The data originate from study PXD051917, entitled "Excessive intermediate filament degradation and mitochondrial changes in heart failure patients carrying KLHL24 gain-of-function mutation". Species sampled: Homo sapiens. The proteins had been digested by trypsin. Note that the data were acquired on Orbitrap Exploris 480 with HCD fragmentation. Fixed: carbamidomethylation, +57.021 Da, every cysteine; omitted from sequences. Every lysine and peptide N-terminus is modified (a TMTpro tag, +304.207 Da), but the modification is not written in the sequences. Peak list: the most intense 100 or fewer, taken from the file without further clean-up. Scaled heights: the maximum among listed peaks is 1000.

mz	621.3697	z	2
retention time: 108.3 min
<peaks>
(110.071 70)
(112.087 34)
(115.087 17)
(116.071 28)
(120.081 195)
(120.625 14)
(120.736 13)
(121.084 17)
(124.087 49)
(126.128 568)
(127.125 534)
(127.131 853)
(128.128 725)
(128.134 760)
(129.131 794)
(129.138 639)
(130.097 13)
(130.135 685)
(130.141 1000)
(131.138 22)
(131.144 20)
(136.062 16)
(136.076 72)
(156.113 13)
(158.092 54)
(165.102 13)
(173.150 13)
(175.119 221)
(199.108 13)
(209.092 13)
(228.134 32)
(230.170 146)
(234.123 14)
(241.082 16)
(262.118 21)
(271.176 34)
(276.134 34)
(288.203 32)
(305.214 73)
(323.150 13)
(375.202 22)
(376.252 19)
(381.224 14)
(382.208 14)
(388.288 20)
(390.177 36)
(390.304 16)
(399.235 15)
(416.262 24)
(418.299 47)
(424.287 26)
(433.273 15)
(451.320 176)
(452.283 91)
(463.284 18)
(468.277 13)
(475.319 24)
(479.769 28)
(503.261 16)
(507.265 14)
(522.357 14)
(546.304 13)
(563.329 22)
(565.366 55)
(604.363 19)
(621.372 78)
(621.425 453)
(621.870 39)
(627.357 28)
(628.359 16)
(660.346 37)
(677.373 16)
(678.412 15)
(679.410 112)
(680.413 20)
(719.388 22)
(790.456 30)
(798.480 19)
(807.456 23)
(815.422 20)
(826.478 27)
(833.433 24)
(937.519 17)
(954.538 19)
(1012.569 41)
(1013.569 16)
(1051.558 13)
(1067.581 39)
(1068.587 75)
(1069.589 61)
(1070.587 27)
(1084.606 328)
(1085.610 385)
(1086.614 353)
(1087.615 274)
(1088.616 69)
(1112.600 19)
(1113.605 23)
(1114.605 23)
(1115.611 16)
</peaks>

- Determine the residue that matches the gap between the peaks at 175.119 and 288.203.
  Taking the difference yields 113.084, in agreement with leucine or isoleucine (L/I), residue mass 113.084.

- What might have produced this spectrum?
  FINFQLR (firm, 99%)

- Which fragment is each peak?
  - 112.087: R-NH3 immonium
- 120.081: F immonium
- 121.084: F immonium 13C
- 126.128: tag reporter
- 127.125: tag reporter
- 127.131: tag reporter
- 128.128: tag reporter
- 128.134: tag reporter
- 129.131: tag reporter
- 129.138: tag reporter
- 130.135: tag reporter
- 130.141: tag reporter
- 131.138: tag reporter
- 131.144: tag reporter
- 158.092: y_1-NH3
- 175.119: y_1
- 271.176: y_2-NH3
- 288.203: y_2
- 305.214: tag ion
- 375.202: int INF
- 390.177: int NFQ
- 399.235: y_3-NH3
- 416.262: y_3
- 424.287: a_1
- 452.283: b_1
- 503.261: int INFQ
- 546.304: y_4-NH3
- 563.329: y_4
- 565.366: b_2
- 621.372: precursor(2+)
- 621.870: precursor(2+) 13C
- 660.346: y_5-NH3
- 677.373: y_5
- 679.410: b_3
- 680.413: b_3 13C
- 790.456: y_6
- 798.480: a_4
- 826.478: b_4
- 937.519: b_5-NH3
- 954.538: b_5

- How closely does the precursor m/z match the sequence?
  Theory gives m/z 621.3699; the error is then -0.4 ppm.

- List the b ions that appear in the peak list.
  b1, b2, b3, b4 and b5.

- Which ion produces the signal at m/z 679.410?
  m/z 679.410, ion b_3, the first 3 residues (FIN), charge 1+.

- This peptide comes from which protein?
  Translocating chain-associated membrane protein 1 (TRAM1, Q15629), residues 315 to 321.